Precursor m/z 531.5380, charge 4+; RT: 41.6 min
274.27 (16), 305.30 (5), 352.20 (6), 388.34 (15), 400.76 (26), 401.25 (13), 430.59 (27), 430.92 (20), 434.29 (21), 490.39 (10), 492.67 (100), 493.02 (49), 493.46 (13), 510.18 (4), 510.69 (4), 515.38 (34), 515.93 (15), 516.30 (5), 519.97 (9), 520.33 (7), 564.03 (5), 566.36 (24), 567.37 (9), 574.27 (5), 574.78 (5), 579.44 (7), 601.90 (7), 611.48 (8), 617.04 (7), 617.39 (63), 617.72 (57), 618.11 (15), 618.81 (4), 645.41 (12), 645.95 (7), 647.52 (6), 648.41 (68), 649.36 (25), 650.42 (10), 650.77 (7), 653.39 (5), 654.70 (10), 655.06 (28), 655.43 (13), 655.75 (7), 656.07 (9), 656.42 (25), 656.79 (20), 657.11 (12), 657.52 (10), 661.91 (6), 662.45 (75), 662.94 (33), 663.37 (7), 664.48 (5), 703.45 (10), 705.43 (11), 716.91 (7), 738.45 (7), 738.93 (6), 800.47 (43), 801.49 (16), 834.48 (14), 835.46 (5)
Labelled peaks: {"y2": 274.27, "y4": 566.36, "y5": 703.45, "y5++": 352.20, "y6": 800.47, "y6++": 400.76, "y7++": 617.04, "y8++": 645.41, "y8+++": 430.92, "y10++": 738.45, "y10+++": 492.67, "b1": 434.29, "b3": 648.41, "b4": 705.43, "b5": 834.48, "b7++": 662.45, "b11+++": 617.72, "b2-H2O": 515.38, "y4 isotope": 567.37, "b3 isotope": 649.36, "y6 isotope": 801.49, "b5 isotope": 835.46}
Best hit: [+304.2071]-EVDGEGK[+304.2071]PHYEVR
Match confidence: high
Could also be: -
Modified residues: a TMTpro tag on the N-terminus and a TMTpro tag on K7; Calculated mass: 2122.1304 Da; Precursor mass error: -3.5 ppm; Matched intensity: 54%; Cleavages seen: 9 of 12; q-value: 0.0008; Protein: Dipeptidyl peptidase 3 (DPP3, G7NC55); Protein positions: 203-215; Precursor neutral mass: 2122.123 Da

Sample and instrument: The sample comes from Macaca mulatta. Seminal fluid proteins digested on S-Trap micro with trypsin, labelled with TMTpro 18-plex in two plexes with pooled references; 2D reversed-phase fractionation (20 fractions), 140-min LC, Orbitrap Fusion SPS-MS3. Recorded for this sample: run type: fraction series; material: seminal fluid; mixed conditions: pre-THC, moderate THC, heavy THC and post-discontinuation samples plus pooled reference. Digested with trypsin. Run on Orbitrap Fusion. Fragment tolerance: 0.5 m/z.